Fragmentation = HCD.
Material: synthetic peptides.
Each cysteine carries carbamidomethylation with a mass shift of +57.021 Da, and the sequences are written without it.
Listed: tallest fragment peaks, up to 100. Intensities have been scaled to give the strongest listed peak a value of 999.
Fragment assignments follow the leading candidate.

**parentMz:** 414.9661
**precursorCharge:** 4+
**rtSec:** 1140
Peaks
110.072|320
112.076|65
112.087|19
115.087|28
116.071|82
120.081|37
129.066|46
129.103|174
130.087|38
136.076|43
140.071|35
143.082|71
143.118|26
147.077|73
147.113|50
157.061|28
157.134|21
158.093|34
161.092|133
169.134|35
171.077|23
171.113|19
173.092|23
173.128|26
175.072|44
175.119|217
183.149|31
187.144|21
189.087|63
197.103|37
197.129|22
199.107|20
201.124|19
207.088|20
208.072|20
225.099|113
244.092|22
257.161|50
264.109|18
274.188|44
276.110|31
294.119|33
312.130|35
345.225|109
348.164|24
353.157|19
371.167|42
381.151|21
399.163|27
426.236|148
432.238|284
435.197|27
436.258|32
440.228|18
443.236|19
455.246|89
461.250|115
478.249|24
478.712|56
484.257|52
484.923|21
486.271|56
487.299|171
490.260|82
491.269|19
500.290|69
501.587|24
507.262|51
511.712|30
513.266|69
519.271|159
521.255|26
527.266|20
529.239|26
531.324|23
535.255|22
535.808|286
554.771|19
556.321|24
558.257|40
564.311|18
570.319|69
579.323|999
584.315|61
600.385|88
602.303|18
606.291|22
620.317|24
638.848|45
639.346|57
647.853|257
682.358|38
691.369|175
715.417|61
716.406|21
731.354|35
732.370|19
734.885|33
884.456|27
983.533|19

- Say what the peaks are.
  175.119 y1
274.188 y2
345.225 y3
487.299 y5
600.385 y6
715.417 y7
436.258 y8++
500.290 y9++
535.808 y10++
579.323 y11++
647.853 y12++
432.238 y12+++
691.369 y13++
461.250 y13+++
734.885 y14++
490.260 y14+++
519.271 y15+++
189.087 b2
529.239 b10++
353.157 b10+++
158.093 y1-NH3
257.161 y2-NH3
570.319 y11-H2O++
638.848 y12-H2O++
639.346 y12-NH3++
682.358 y13-H2O++
171.077 b2-H2O
161.092 a2
115.087 AA-CO internal
143.082 AA internal
143.118 AV-CO internal
147.077 SS-CO internal
157.061 SS-H2O internal
171.113 AV internal
175.072 SS internal
197.103 SH-CO internal
207.088 SH-H2O internal
225.099 SH internal
294.119 SSH-H2O internal
312.130 SSH internal
399.163 SSSH internal
443.236 SAQR internal
110.072 immonium H
112.087 immonium R-NH3

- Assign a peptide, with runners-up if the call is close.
  TSSSHSAQRDIAAAVR
Probability: 99%

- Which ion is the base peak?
  The ion at m/z 579.323 is y11++, corresponding to the last 11 residues (SAQRDIAAAVR), charge 2+.